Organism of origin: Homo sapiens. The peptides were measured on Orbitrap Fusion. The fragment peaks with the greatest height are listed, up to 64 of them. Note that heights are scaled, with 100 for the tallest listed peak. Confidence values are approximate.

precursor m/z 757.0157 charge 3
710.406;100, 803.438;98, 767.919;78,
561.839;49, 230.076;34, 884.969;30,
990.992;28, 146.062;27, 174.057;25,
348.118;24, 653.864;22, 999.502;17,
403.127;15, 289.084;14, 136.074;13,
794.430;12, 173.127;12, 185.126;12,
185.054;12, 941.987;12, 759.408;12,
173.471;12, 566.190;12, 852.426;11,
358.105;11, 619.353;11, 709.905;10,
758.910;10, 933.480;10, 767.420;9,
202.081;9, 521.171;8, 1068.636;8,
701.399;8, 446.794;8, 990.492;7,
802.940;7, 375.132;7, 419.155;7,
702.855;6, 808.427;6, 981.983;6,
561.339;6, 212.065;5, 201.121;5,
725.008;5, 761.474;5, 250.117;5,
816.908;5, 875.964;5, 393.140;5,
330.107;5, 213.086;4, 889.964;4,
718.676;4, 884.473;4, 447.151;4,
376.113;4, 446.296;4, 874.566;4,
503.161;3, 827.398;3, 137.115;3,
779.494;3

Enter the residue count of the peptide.
It contains 18 residues.

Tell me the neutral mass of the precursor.
The calculation (m/z − 1.00728) × 3 returns 2268.025 Da.

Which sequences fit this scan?
1) [Acetyl]-MDNYADLS[Phospho]DTELTTLLR[Label:13C(6)15N(4)]R[Label:13C(6)15N(4)] (firm, 99%)

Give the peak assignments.
mz,ion
136.07,Imm-Y
146.06,a(1)
174.06,b(1)
185.13,y(1)
202.08,int. DN-CO
230.08,int. DN
289.08,b(2)
375.13,a(3)
393.14,int. DNY
403.13,b(3)
446.79,y(7)^2
561.84,y(9)^2
566.19,b(4)
619.35,y(10)^2
653.86,y(11)-H3PO4^2
702.86,y(11)^2
710.41,y(12)-H3PO4^2
767.92,y(13)-H3PO4^2
779.49,y(6)
803.44,y(14)-H3PO4^2
816.91,y(13)^2
852.43,y(14)^2
874.57,y(7)-H2O
884.97,y(15)-H3PO4^2
941.99,y(16)-H3PO4^2
999.50,y(17)-H3PO4^2

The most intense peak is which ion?
Ion: y(12)-H3PO4^2. m/z: 710.406. Corresponds to the last 12 residues (LSDTELTTLLRR), charge 2+ after loss of phosphoric acid.